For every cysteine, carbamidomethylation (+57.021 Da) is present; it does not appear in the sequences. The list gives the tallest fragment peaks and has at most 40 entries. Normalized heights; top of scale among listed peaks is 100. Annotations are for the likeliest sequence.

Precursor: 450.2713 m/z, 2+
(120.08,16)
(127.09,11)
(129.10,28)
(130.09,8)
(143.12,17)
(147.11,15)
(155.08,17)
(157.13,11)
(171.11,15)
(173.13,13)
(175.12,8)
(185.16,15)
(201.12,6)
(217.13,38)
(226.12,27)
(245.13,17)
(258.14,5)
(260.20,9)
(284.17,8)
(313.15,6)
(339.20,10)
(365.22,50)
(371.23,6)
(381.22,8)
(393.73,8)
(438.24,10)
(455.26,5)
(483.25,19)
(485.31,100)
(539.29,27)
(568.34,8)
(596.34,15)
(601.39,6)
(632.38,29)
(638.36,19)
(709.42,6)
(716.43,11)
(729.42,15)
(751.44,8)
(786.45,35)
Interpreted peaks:
147.11 y1 +K
260.20 y2 +L
485.31 y4 +PQ
632.38 y5 +F
729.42 y6 +P
365.22 y6++
786.45 y7 +G
393.73 y7++
171.11 b2 +LG
129.10 y1-H2O
130.09 y1-NH3
371.23 y3-NH3
143.12 a2
127.09 internal GP-CO
155.08 internal GP
217.13 internal PF-CO
226.12 internal PQ
245.13 internal PF
339.20 internal PQL
120.08 immonium F
Best match: LGPFPQLK (99%)
Mods: none
Molecular formula: C44H70N10O10
Explained intensity: 69%
Bonds covered: 6 of 7
Protein's organism: Caenorhabditis elegans
Residues the ladder does not order: P5-Q6

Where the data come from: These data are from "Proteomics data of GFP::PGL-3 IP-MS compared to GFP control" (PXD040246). Origin (species): Caenorhabditis elegans. Sample details: material: embryos; treatment: heat stress (26 °C); extract: GFP-Trap immunoprecipitation. The protease here was trypsin. Acquisition details: instrument Orbitrap Exploris 480, fragmentation HCD.